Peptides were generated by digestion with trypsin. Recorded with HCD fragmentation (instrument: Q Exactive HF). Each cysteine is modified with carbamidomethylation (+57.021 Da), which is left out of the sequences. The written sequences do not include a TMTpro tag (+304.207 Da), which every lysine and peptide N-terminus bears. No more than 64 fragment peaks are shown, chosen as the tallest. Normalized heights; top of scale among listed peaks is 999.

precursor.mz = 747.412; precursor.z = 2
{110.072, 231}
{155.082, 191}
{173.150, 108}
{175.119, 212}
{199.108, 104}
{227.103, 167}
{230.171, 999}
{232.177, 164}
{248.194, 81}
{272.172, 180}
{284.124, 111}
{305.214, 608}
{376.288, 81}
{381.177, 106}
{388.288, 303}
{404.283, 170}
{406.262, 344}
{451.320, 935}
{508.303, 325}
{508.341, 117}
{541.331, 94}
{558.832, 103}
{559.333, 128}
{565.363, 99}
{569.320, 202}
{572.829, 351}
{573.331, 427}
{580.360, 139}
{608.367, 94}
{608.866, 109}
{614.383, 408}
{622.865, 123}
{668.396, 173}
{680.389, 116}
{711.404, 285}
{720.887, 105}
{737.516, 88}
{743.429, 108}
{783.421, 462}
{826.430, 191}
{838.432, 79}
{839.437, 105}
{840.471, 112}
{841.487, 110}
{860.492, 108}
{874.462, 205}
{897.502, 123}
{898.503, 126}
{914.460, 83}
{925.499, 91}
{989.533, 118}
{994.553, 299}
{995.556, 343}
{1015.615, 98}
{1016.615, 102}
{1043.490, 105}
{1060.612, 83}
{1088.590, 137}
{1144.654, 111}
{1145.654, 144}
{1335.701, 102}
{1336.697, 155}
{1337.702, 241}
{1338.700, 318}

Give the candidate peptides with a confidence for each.
TYVDMEK
Estimated confidence: 0.99

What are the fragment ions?
451.320 = y1, 305.214 = tag ion, 783.421 = b4, 406.262 = b1, 711.404 = y3, 569.320 = b2, 826.430 = y4, 668.396 = b3, 580.360 = y2, 541.331 = a2, 925.499 = y5, 914.460 = b5
Further peaks fit a co-eluting peptide: KYDEVPGPEYK/3 at m/z 746.43, with 614.383 = y2, 743.429 = y3, 897.502 = y5, 994.553 = y6, 1144.654 = b4